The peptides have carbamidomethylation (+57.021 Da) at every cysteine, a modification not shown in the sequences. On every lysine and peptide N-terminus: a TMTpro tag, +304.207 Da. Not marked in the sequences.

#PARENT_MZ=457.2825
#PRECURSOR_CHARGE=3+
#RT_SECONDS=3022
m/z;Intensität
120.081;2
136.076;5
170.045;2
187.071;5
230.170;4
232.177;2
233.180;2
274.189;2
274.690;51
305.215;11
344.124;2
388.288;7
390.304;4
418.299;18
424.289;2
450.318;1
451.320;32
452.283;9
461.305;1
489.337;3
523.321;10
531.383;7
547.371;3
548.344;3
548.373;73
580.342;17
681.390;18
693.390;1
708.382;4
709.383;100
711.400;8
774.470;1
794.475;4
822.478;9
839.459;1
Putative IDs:
1. FAGEIPK (0.99)
Modified residues: only the fixed ones
Calculated mass: 1368.8262 Da
Matched intensity: 78%
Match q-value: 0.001
Protein: AP-2 complex subunit alpha-2 (Ap2a2, P17427)
Marked peaks: 451.32 (y1 +K), 548.37 (y2 +P), 274.69 (y2 2+), 452.28 (b1 +F), 523.32 (b2 +A), 580.34 (b3 +G), 709.38 (b4 +E), 424.29 (a1), 681.39 (a4), 187.07 (int. GE), 120.08 (imm(F)), 305.22 (whole tag)

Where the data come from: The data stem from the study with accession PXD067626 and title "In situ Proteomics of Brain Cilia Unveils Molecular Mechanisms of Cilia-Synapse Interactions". Organism of origin: Mus musculus. Peptides were produced with trypsin as the protease. The method of fragmentation was HCD.